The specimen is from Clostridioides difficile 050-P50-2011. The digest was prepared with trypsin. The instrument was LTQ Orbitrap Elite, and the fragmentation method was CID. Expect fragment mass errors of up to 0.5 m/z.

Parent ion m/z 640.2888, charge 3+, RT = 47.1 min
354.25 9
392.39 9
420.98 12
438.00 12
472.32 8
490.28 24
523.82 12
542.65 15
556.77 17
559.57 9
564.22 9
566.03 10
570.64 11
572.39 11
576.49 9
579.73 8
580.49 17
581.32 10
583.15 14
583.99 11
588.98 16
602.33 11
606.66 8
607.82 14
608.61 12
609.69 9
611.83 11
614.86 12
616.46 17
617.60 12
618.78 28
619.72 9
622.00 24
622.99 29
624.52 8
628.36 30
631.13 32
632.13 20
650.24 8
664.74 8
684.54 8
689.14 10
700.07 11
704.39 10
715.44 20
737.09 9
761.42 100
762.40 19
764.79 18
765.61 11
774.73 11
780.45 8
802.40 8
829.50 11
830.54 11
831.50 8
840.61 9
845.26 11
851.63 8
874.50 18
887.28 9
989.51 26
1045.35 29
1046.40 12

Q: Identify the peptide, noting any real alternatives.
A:
* EEIDSNNQDIGDVVEDK (near certain)

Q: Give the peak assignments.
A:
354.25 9 ?
392.39 9 ?
420.98 12 ?
438.00 12 y8++
472.32 8 ?
490.28 24 y4
523.82 12 ?
542.65 15 ?
556.77 17 ?
559.57 9 y10++
564.22 9 ?
566.03 10 ?
570.64 11 ?
572.39 11 ?
576.49 9 ?
579.73 8 b10++
580.49 17 ?
581.32 10 ?
583.15 14 ?
583.99 11 ?
588.98 16 ?
602.33 11 ?
606.66 8 ?
607.82 14 ?
608.61 12 ?
609.69 9 ?
611.83 11 ?
614.86 12 ?
616.46 17 y11++
617.60 12 ?
618.78 28 ?
619.72 9 ?
622.00 24 ?
622.99 29 ?
624.52 8 ?
628.36 30 ?
631.13 32 ?
632.13 20 ?
650.24 8 ?
664.74 8 ?
684.54 8 ?
689.14 10 ?
700.07 11 ?
704.39 10 y6
715.44 20 b13++
737.09 9 ?
761.42 100 y7
762.40 19 y7 M+1
764.79 18 ?
765.61 11 ?
774.73 11 ?
780.45 8 ?
802.40 8 b7
829.50 11 b15++
830.54 11 ?
831.50 8 ?
840.61 9 ?
845.26 11 ?
851.63 8 ?
874.50 18 y8
887.28 9 ?
989.51 26 y9
1045.35 29 b9
1046.40 12 b9 M+1

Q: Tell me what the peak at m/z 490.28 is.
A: Peak m/z 490.28 -> y4: the last 4 residues (VEDK), charge 1+.

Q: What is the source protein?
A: Sporulation protein (SAMEA1402399_00006, A0AB74Q5F0), residues 415 to 431 (not unique: other genes encoding it, 2).

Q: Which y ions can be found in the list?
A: y4, y6, y7, y8, y9, y10 and y11.

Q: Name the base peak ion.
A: mz=761.42; ion=y7; description=the last 7 residues (GDVVEDK), charge 1+